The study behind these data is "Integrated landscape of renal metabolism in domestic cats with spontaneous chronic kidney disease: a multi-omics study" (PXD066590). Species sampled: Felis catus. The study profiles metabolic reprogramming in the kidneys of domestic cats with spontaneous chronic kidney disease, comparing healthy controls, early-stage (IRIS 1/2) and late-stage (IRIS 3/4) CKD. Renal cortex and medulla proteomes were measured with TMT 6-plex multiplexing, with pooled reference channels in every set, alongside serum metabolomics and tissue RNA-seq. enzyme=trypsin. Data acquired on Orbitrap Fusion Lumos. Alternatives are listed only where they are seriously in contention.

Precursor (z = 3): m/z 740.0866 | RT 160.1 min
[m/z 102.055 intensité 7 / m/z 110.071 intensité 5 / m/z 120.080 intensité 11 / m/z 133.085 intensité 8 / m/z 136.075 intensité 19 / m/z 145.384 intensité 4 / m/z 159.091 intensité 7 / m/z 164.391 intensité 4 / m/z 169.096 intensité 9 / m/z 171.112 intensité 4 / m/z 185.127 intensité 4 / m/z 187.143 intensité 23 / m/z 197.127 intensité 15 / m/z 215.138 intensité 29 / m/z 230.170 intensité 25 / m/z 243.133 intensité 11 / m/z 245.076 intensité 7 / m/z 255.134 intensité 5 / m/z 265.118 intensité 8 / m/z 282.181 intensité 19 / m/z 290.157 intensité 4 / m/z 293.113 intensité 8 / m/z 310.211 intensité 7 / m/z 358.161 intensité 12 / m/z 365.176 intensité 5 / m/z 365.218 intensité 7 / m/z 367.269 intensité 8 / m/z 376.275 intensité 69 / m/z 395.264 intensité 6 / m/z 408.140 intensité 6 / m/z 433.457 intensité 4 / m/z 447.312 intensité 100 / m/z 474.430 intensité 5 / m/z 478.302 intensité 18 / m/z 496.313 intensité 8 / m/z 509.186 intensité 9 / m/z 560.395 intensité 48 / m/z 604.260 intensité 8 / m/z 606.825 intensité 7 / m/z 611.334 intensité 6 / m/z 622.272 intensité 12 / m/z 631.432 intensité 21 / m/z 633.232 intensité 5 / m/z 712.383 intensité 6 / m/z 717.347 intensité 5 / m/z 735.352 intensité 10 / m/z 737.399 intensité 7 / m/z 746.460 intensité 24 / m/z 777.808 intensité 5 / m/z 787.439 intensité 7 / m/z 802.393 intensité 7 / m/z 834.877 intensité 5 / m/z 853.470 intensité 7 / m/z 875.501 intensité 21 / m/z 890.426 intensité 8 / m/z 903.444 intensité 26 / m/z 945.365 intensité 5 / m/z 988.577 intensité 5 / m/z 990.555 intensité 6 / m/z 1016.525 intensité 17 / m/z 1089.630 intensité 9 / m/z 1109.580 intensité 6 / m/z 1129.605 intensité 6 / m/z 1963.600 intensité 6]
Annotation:
376.28: y(1) +K[TMT6plex]
447.31: y(2) +A
560.40: y(3) +I
631.43: y(4) +A
746.46: y(5) +D
875.50: y(6) +E
988.58: y(7) +I
1089.63: y(8) +T
215.14: b(2) +IT
622.27: b(5) +YED
735.35: b(6) +L
903.44: b(8) +PA
1016.53: b(9) +I
1129.61: b(10) +I
365.22: y(5)-NH3++
197.13: b(2)-H2O
604.26: b(5)-H2O
717.35: b(6)-H2O
187.14: a(2)
169.10: int. PA
185.13: int. AI
243.13: int. IE
245.08: int. ED
265.12: int. TY
282.18: int. LPA
293.11: int. YE
358.16: int. EDL
395.26: int. LPAI
408.14: int. YED
496.31: int. PAIIT
509.19: int. TYED
102.06: E immonium
136.08: Y immonium
230.17: tag ion
Plausible peptides:
#1 ITYEDLPAIITIEDAIAK[TMT6plex], 99%
Modified residues: a TMT 6/10/11-plex tag on K18; Elemental formula: C99[13C]4H169N20[15N]O32; Theoretical neutral mass: 2217.2347 Da; Share of listed intensity explained: 76%; Bond coverage: 13 of 17; Organism: Felis catus